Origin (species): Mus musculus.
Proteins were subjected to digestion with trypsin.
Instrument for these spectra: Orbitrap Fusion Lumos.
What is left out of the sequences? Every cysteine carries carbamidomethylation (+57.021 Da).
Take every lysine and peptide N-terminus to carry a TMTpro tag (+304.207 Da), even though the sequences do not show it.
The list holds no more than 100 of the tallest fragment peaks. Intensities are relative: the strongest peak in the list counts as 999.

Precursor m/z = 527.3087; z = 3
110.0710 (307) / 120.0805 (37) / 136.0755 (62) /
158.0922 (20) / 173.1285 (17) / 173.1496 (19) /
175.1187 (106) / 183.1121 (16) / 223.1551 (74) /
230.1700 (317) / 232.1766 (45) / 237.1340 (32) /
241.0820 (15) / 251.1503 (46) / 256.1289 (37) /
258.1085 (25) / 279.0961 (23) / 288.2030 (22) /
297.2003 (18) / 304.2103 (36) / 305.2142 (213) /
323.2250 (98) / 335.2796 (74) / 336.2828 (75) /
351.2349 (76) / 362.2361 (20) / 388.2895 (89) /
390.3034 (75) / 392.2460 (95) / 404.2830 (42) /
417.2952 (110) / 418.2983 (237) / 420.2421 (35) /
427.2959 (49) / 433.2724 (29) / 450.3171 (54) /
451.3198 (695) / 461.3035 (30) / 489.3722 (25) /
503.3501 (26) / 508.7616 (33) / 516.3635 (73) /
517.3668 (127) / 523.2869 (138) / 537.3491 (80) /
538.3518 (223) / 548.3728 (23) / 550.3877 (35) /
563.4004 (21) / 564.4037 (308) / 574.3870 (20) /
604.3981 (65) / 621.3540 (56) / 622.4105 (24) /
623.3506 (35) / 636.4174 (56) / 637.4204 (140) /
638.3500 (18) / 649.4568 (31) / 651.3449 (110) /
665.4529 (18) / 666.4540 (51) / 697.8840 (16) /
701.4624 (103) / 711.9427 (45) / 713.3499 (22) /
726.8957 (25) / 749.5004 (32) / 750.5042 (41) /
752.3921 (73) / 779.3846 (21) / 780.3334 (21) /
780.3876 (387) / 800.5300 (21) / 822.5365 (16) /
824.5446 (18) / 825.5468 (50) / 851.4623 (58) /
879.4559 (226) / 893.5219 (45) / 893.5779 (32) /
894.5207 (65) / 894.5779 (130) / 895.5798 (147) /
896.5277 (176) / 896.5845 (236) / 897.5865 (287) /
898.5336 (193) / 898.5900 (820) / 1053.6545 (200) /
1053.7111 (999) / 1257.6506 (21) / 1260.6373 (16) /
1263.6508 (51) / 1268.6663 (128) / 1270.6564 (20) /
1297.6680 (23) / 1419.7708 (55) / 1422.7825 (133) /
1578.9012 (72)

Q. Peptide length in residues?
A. 8 amino acid residues.

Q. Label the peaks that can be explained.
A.
451.3198 y1+ +K
564.4037 y2+ +I
701.4624 y3+ +H
351.2349 y3++
800.5300 y4+ +V
392.2460 b1+ +S
523.2869 b2+ +M
651.3449 b3+ +Q
780.3876 b4+ +E
879.4559 b5+ +V
508.7616 b6++ +H
623.3506 a3+
752.3921 a4+
851.4623 a5+
110.0710 immonium H
305.2142 whole tag

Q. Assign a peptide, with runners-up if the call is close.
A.
- SMQEVHIK (99%)